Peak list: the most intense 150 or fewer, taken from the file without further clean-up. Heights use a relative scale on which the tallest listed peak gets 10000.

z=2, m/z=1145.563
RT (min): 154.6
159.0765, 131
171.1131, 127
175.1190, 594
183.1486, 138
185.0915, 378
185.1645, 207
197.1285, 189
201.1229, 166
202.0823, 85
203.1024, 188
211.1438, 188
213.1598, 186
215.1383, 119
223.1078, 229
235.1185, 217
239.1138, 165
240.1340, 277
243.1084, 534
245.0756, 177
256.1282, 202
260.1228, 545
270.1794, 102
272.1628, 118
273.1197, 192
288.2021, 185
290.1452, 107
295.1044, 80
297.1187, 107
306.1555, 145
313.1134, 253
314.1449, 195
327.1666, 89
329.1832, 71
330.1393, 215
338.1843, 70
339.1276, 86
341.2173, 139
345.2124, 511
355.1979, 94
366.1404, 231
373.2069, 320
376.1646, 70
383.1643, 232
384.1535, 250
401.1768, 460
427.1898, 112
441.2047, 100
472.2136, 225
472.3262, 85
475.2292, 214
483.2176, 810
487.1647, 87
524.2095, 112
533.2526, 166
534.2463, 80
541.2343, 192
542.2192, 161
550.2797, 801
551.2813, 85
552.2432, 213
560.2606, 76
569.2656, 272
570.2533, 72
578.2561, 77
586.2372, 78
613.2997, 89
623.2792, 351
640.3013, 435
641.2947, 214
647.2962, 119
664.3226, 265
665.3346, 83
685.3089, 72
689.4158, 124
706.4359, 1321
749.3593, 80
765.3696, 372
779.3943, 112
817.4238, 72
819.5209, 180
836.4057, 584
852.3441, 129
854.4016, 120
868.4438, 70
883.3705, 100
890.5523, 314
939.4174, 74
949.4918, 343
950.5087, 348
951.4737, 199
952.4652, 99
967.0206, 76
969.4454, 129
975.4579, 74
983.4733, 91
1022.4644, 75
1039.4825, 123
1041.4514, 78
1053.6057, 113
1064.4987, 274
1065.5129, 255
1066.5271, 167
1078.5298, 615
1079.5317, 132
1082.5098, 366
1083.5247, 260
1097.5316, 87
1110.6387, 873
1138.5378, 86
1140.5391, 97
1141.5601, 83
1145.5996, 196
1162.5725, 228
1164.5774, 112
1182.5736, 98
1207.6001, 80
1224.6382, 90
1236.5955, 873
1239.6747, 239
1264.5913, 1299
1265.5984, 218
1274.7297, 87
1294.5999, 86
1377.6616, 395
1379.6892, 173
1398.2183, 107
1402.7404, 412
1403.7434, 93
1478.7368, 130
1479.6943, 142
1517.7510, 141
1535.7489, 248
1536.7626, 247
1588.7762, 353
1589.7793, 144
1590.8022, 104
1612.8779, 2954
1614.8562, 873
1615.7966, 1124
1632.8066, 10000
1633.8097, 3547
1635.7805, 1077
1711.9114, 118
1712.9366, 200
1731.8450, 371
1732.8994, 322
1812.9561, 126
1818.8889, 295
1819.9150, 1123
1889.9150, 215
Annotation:
175.1190 y1 +R
306.1555 y2 +M
550.2797 y4 +PF
664.3226 y5 +N
765.3696 y6 +T
836.4057 y7 +A
949.4918 y8 +L
1078.5298 y9 +E
1264.5913 y11 +GE
1377.6616 y12 +I
1478.7368 y13 +T
1535.7489 y14 +G
1632.8066 y15 +P
1731.8450 y16 +V
1818.8889 y17 +S
1889.9150 y18 +A
159.0765 b2 +AS
273.1197 b3 +N
401.1768 b4 +Q
472.2136 b5 +A
533.2526 y4-17
647.2962 y5-17
1517.7510 y14-18
1615.7966 y15-17
383.1643 b4-18
384.1535 b4-17
541.2343 b6-18
542.2192 b6-17
640.3013 b7-18
641.2947 b7-17
171.1131 IG internal
197.1285 VP internal
202.0823 SN internal
215.1383 TI internal
243.1084 NQ internal
256.1282 PGT internal
314.1449 NQA internal
329.1832 GTIG internal
330.1393 SNQ internal
355.1979 ASVP internal
551.2813 y4 iso1
1079.5317 y9 iso1
1265.5984 y11 iso1
1536.7626 y14 iso1
1633.8097 y15 iso1
Likeliest peptide: ASNQASVPGTIGEELATNPFMR
Match probability: 0.99
Other contenders: none in contention
Modified residues: none
Formula: C97H156N28O34S
Calculated monoisotopic mass: 2289.1059 Da
Backbone bonds with an ion: 18 of 21
Order taken from the database: A1-S2, G12-E13, P19-F20

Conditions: The sample was sourced from Schistosoma mansoni. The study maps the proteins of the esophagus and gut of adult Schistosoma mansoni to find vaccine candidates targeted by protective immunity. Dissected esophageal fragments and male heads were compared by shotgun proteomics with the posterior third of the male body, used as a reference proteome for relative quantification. Sample conditions: material: male posterior third (back end); time: adult, 45 days after mouse infection; sex: male. Proteins were proteolysed with trypsin.